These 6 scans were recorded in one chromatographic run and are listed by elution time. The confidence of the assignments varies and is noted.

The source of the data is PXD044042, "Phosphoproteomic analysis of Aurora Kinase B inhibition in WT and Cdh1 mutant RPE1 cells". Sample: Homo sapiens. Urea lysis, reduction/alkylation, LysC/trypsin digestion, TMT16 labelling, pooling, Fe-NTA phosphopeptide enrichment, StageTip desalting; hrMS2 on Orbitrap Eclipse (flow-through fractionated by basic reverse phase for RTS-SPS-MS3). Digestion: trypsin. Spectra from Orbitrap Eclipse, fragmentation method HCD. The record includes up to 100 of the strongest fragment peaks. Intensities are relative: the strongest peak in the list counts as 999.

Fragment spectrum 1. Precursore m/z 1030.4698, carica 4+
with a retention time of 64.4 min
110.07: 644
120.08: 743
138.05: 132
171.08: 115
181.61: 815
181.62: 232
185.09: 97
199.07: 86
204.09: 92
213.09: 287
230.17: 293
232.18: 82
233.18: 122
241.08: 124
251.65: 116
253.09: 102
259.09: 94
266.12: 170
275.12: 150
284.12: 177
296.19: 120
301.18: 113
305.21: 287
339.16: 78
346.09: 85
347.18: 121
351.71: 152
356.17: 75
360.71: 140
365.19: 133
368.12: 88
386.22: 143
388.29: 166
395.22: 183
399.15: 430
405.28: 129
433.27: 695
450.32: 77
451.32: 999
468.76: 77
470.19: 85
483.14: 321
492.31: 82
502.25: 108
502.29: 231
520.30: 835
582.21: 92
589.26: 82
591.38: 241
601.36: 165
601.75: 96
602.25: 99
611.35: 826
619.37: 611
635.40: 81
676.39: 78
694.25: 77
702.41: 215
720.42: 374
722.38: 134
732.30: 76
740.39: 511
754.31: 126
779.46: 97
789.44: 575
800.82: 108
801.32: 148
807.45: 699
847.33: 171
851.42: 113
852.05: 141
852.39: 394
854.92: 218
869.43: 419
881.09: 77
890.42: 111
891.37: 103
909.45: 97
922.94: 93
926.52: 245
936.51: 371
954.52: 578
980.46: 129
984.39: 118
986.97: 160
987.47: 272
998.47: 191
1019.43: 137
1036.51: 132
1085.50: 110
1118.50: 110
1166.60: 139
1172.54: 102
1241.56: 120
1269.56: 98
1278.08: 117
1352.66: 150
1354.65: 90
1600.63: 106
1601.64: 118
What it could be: {"(+304.21)-QSVTSFPDADAFHHQVHDDDLLS(+79.97)SSEEEC(+57.02)K(+304.21)": 0.80, "(+304.21)-QSVTSFPDADAFHHQVHDDDLLSS(+79.97)SEEEC(+57.02)K(+304.21)": 0.15}
The doubt is over which residue is modified.
Organism: Homo sapiens
What each peak is (top candidate): immonium H = 110.07 | immonium F = 120.08 | int(PD-CO) = 185.09 | int(PD) = 213.09 | int(EE-H2O) = 241.08 | int(HD) = 253.09 | int(EE) = 259.09 | int(HQ) = 266.12 | int(HH) = 275.12 | int(PDA) = 284.12 | intact tag = 305.21 | int(DDD) = 346.09 | int(AFH) = 356.17 | int(HQV) = 365.19 | int(HDD) = 368.12 | int(PDAD) = 399.15 | a1 = 405.28 | b1 = 433.27 | y1 = 451.32 | int(PDADA) = 470.19 | int(HDDD) = 483.14 | a2 = 492.31 | int(HHQV) = 502.25 | b2-H2O = 502.29 | b2 = 520.30 | a3 = 591.38 | b3-H2O = 601.36 | y2 = 611.35 | b3 = 619.37 | b4-H2O = 702.41 | b4 = 720.42 | y3-H2O = 722.38 | y3 = 740.39 | a5 = 779.46 | b5-H2O = 789.44 | b5 = 807.45 | y4-H2O = 851.42 | b20^3+ = 852.05 | b20^3+ isotope = 852.39 | y4 = 869.43 | b14^2+ = 922.94 | a6 = 926.52 | b6-H2O = 936.51 | b6 = 954.52 | y5-H2O = 980.46 | b15^2+ = 986.97 | b15^2+ isotope = 987.47 | y5 = 998.47 | b16^2+ = 1036.51 | y6 = 1085.50 | b8 = 1166.60 | y7 = 1172.54 | y8-H3PO4 = 1241.56 | b10 = 1352.66 | y9-H3PO4 = 1354.65

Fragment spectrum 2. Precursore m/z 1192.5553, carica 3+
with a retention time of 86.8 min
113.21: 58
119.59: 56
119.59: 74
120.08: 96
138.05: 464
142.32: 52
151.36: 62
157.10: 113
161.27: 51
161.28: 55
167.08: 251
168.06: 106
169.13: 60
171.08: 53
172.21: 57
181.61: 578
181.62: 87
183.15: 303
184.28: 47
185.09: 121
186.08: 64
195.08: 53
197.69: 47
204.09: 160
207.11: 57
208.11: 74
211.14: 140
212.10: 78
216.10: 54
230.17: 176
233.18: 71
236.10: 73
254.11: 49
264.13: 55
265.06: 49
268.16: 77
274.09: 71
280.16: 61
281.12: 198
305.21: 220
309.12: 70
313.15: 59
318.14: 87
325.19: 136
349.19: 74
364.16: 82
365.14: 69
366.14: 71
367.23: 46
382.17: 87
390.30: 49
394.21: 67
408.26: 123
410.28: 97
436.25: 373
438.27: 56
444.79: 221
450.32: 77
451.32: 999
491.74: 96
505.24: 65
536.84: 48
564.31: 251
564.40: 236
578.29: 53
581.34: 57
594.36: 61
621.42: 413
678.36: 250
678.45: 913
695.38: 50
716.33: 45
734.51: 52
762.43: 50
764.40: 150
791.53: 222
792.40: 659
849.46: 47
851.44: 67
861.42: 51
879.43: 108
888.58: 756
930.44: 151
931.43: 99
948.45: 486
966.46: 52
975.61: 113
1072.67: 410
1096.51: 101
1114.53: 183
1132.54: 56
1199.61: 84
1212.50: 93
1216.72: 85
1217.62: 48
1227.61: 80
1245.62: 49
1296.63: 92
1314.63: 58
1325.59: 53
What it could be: {"(+304.21)-MQNNSS(+79.97)PSIS(+79.97)PNTSFTSDGSPSPLGGIK(+304.21)": 0.55, "(+304.21)-MQNNSSPS(+79.97)IS(+79.97)PNTSFTSDGSPSPLGGIK(+304.21)": 0.10, "(+304.21)-MQNNSS(+79.97)PSISPNTS(+79.97)FTSDGSPSPLGGIK(+304.21)": 0.10, "(+304.21)-MQNNSS(+79.97)PSISPNTSFTS(+79.97)DGSPSPLGGIK(+304.21)": 0.05}
The doubt is over which residue is modified.
What each peak is (top candidate): immonium F = 120.08 | int(PS-CO) = 157.10 | int(PS-H2O) = 167.08 | int(PL-CO) = 183.15 | int(PS) = 185.09 | int(PL) = 211.14 | int(PN) = 212.10 | int(NT) = 216.10 | int(S(+79.97)P) = 265.06 | int(PLG) = 268.16 | intact tag = 305.21 | int(PNT) = 313.15 | int(PLGG) = 325.19 | a1 = 408.26 | b1 = 436.25 | int(PLGGI) = 438.27 | y6^2+ = 444.79 | y1 = 451.32 | y8^2+ = 536.84 | b2 = 564.31 | y2 = 564.40 | y3 = 621.42 | b3 = 678.36 | y4 = 678.45 | a4 = 764.40 | y5 = 791.53 | b4 = 792.40 | a5 = 851.44 | b5-H2O = 861.42 | b5 = 879.43 | y6 = 888.58 | b6-H3PO4 = 948.45 | y7 = 975.61 | y8 = 1072.67 | b8-H3PO4 = 1132.54 | b8-H2O = 1212.50 | y10 = 1216.72 | b9-H3PO4 = 1245.62 | b9-H2O = 1325.59

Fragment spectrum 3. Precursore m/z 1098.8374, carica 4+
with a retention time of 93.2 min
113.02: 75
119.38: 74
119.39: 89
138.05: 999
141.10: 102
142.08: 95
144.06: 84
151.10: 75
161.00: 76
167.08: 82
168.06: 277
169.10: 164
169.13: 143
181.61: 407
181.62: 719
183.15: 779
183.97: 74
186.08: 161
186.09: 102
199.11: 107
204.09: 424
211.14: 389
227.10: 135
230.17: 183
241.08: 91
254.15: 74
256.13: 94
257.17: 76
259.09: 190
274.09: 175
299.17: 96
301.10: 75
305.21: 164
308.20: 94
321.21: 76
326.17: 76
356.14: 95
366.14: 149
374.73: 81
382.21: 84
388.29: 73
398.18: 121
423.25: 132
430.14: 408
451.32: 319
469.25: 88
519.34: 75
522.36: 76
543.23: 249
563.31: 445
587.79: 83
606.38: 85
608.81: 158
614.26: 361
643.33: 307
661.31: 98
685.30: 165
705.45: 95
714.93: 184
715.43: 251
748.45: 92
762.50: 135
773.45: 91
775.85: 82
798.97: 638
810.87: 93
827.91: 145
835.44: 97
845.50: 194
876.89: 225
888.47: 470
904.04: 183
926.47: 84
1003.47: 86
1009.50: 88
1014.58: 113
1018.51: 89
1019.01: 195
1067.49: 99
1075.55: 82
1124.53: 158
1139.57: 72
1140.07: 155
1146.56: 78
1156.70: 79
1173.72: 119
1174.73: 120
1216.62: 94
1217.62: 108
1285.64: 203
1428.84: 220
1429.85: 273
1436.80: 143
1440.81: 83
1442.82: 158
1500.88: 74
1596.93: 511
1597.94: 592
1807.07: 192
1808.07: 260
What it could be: {"(+304.21)-GSNPLDGRDS(+79.97)PSAGGPVGQLEPIPIPAPASPGTRPTLK(+304.21)": 0.90}
Monoisotopic mass: 4391.3136 Da
Explained intensity: 42%
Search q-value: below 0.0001
Organism: Homo sapiens
What each peak is: int(AGG) = 186.09 | int(GPV) = 254.15 | int(PSA) = 256.13 | int(GQL) = 299.17 | intact tag = 305.21 | int(PIP) = 308.20 | int(PLD) = 326.17 | int(PVGQ) = 382.21 | y1 = 451.32 | b3 = 563.31 | b9^2+ = 608.81 | y11^2+ = 714.93 | y11^2+ isotope = 715.43 | y4 = 762.50 | b5 = 773.45 | y13^2+ = 798.97 | b13-H2O^2+ = 810.87 | b15-H3PO4^2+ = 827.91 | b15^2+ = 876.89 | b6 = 888.47 | y15^2+ = 904.04 | b18^2+ = 1003.47 | b19-H3PO4^2+ = 1018.51 | b19-H3PO4^2+ isotope = 1019.01 | b19^2+ = 1067.49 | b21-H3PO4^2+ = 1139.57 | b21-H3PO4^2+ isotope = 1140.07 | y8-NH3 = 1156.70 | y8 = 1173.72 | y8 isotope = 1174.73 | b9 = 1216.62 | b9 isotope = 1217.62 | b10-H3PO4 = 1285.64 | y11 = 1428.84 | y11 isotope = 1429.85 | y13 = 1596.93 | y13 isotope = 1597.94 | y15 = 1807.07 | y15 isotope = 1808.07

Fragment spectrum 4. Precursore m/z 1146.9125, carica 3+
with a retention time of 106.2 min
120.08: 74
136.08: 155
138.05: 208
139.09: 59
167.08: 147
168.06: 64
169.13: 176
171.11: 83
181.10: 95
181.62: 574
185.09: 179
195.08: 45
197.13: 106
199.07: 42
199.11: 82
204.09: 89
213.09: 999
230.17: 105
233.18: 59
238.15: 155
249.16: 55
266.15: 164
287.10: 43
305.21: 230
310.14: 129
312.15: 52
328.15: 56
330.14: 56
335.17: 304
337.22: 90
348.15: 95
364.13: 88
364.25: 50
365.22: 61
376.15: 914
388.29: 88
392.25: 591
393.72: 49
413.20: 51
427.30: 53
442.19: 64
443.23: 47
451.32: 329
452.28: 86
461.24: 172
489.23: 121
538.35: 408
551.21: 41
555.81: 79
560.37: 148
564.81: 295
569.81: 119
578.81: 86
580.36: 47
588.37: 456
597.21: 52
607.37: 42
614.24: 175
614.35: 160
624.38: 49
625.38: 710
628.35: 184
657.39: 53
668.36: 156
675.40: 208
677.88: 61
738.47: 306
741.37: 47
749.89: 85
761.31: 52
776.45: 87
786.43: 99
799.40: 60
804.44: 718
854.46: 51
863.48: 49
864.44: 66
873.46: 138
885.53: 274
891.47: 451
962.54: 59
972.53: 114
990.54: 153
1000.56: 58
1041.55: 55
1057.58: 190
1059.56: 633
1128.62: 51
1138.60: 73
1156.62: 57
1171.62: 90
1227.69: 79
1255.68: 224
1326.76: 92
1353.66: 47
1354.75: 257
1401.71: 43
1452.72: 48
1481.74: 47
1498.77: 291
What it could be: {"(+304.21)-SPVSESVS(+79.97)PVVPDYLPTENGDFLSSK(+304.21)": 0.99}
Monoisotopic mass: 3437.7140 Da
Explained intensity: 71%
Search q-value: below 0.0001
Organism: Homo sapiens
What each peak is: immonium F = 120.08 | immonium Y = 136.08 | int(PV-CO) = 169.13 | int(PT-CO) = 171.11 | int(PT-H2O) = 181.10 | int(PD-CO) = 185.09 | int(PV) = 197.13 | int(PT) = 199.11 | int(PD) = 213.09 | int(NGD) = 287.10 | intact tag = 305.21 | int(PTE-H2O) = 310.14 | int(VPD) = 312.15 | int(PTE) = 328.15 | int(VS(+79.97)P) = 364.13 | a1 = 364.25 | int(PDY) = 376.15 | b1 = 392.25 | int(PVSE) = 413.20 | int(PTEN) = 442.19 | y1 = 451.32 | int(PDYL) = 489.23 | y2 = 538.35 | a3 = 560.37 | b3 = 588.37 | y3-H2O = 607.37 | int(PTENGD) = 614.24 | y3 = 625.38 | b4-H2O = 657.39 | b4 = 675.40 | y4 = 738.47 | y11-NH3^2+ = 741.37 | y11^2+ = 749.89 | a5 = 776.45 | b5-H2O = 786.43 | b5 = 804.44 | a6 = 863.48 | b6-H2O = 873.46 | y5 = 885.53 | b6 = 891.47 | a7 = 962.54 | b7-H2O = 972.53 | b7 = 990.54 | y6 = 1000.56 | y7 = 1057.58 | b8-H3PO4 = 1059.56 | b9-H3PO4 = 1156.62 | y8 = 1171.62 | b10-H3PO4 = 1255.68 | b10 = 1353.66 | b11-H3PO4 = 1354.75 | y10 = 1401.71 | b11 = 1452.72 | y11-NH3 = 1481.74 | y11 = 1498.77

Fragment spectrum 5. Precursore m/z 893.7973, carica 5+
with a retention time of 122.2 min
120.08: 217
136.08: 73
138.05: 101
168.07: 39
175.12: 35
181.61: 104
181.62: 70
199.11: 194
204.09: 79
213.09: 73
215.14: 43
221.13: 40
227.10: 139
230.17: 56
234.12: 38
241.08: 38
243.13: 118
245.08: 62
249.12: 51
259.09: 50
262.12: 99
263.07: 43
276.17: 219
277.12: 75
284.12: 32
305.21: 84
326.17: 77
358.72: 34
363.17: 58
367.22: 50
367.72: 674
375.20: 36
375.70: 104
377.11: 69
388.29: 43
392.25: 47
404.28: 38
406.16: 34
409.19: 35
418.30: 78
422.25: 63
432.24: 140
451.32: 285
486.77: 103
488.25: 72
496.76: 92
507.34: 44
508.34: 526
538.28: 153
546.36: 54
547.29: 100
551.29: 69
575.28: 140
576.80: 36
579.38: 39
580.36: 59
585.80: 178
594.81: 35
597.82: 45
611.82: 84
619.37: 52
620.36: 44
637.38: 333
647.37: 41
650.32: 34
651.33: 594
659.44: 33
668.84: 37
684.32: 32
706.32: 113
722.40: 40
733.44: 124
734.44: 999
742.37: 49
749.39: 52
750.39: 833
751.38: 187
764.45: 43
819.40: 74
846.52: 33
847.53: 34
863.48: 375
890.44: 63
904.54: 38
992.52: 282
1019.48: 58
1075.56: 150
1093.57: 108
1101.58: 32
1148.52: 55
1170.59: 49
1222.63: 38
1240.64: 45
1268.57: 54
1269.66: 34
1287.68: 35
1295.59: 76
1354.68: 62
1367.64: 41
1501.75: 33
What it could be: {"(+304.21)-SSGDVLETFNFLENADDS(+79.97)DEDEENDM(+15.99)IEGIPEGK(+304.21)": 0.90}
Monoisotopic mass: 4463.9497 Da
Explained intensity: 63%
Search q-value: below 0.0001
Organism: Homo sapiens
What each peak is: immonium F = 120.08 | int(PE-CO) = 199.11 | int(LE-CO) = 215.14 | int(TF-CO) = 221.13 | int(PE) = 227.10 | int(FN-CO) = 234.12 | int(EE-H2O) = 241.08 | int(LE) = 243.13 | int(DE) = 245.08 | int(TF) = 249.12 | int(EE) = 259.09 | int(FN) = 262.12 | int(DM(+15.99)) = 263.07 | int(PEG) = 284.12 | intact tag = 305.21 | y4-H2O^2+ = 358.72 | int(TFN) = 363.17 | y4^2+ = 367.72 | int(NFL) = 375.20 | int(NDM(+15.99)) = 377.11 | b1 = 392.25 | int(FNF) = 409.19 | y1 = 451.32 | y2 = 508.34 | y3-H2O = 619.37 | y3-NH3 = 620.36 | y3 = 637.38 | b4 = 651.33 | a5 = 722.40 | y4 = 734.44 | b5 = 750.39 | y5 = 847.53 | b6 = 863.48 | y6 = 904.54 | b7 = 992.52 | b8-H2O = 1075.56 | b8 = 1093.57 | b9-H2O = 1222.63 | b9 = 1240.64 | b10 = 1354.68 | b11 = 1501.75

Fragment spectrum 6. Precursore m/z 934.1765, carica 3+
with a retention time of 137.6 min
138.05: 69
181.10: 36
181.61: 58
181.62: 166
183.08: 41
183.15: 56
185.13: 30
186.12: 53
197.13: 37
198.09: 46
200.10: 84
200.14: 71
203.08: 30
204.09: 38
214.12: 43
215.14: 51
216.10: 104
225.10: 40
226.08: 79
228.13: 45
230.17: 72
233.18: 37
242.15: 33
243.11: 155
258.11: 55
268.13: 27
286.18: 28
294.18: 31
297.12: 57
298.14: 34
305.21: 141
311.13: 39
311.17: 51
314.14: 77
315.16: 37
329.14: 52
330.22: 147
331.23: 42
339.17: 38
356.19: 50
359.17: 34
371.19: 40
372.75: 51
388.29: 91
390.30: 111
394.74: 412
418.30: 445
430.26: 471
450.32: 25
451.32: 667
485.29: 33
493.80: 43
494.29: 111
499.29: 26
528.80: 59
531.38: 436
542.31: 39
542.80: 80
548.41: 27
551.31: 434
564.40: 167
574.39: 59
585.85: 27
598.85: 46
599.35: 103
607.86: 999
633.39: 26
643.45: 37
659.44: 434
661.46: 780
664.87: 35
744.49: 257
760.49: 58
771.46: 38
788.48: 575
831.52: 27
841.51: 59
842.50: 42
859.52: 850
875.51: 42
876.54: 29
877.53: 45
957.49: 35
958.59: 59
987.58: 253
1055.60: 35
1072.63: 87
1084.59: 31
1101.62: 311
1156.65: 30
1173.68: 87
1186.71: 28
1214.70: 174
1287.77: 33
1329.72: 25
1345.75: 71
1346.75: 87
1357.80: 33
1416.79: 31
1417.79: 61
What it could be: {"(+304.21)-ILQEAQNLMALTNVDT(+79.97)PLK(+304.21)": 0.99}
Monoisotopic mass: 2799.5103 Da
Explained intensity: 67%
Organism: Homo sapiens
What each peak is: int(AL) = 185.13 | int(NV-CO) = 186.12 | int(LT-H2O) = 197.13 | int(TN-H2O) = 198.09 | int(AQ) = 200.10 | int(NL-CO) = 200.14 | int(MA) = 203.08 | int(NV) = 214.12 | int(LT) = 215.14 | int(TN) = 216.10 | int(NL) = 228.13 | int(LQ) = 242.15 | int(QN) = 243.11 | int(QE) = 258.11 | int(ALT) = 286.18 | intact tag = 305.21 | int(QEA-H2O) = 311.13 | int(AQN) = 314.14 | int(TNV) = 315.16 | int(QEA) = 329.14 | y3^2+ = 331.23 | int(QNL) = 356.19 | int(NLM) = 359.17 | int(LQE) = 371.19 | y4-H3PO4^2+ = 372.75 | a1 = 390.30 | b1 = 418.30 | y5-H3PO4^2+ = 430.26 | y1 = 451.32 | b2 = 531.38 | y2 = 564.40 | y3-H2O = 643.45 | b3 = 659.44 | y3 = 661.46 | y4-H3PO4 = 744.49 | a4 = 760.49 | b4-NH3 = 771.46 | b4 = 788.48 | a5 = 831.52 | b5-H2O = 841.51 | b5-NH3 = 842.50 | b5 = 859.52 | y5 = 957.49 | y6-H3PO4 = 958.59 | b6 = 987.58 | y7-H3PO4 = 1072.63 | b7-NH3 = 1084.59 | b7 = 1101.62 | y8-H3PO4 = 1173.68 | a8 = 1186.71 | b8 = 1214.70 | b9 = 1345.75 | b9 isotope = 1346.75 | y10-H3PO4 = 1357.80 | b10 = 1416.79